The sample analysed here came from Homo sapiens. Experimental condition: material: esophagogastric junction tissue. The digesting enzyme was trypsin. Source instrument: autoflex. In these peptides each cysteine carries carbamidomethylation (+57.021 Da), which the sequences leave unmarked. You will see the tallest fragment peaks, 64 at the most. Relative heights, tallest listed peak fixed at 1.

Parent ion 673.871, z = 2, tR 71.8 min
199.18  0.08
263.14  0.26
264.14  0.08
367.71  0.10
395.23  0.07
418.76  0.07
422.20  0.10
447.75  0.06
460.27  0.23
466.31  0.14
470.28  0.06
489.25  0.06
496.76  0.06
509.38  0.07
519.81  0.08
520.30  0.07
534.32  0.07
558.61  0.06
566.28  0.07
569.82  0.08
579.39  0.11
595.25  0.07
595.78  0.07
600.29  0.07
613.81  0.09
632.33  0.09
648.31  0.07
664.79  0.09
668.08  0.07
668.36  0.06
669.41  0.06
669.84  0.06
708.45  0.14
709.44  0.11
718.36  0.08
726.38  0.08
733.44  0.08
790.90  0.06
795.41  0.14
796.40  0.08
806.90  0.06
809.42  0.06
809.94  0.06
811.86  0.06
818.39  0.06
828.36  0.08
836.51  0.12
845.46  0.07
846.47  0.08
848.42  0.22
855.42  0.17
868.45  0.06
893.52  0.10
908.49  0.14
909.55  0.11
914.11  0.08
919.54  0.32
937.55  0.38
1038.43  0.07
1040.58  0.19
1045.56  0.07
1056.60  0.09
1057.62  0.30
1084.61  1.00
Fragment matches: 263.14 y2; 460.27 b8-H2O²⁺; 466.31 b4; 579.39 b5; 708.45 b6; 836.51 b7; 909.55 a8; 919.54 b8-H2O; 937.55 b8; 1084.61 b9
Best hit: IRPVIEQTFPF
Match confidence: secure, 99%
Elemental formula: C65H99N15O16
Calculated mass: 1345.7394 Da
Bond coverage: 6 of 10
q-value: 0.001
Precursor neutral mass: 1345.727 Da
Order not fixed by the main ion series: I1-V4, P10-F11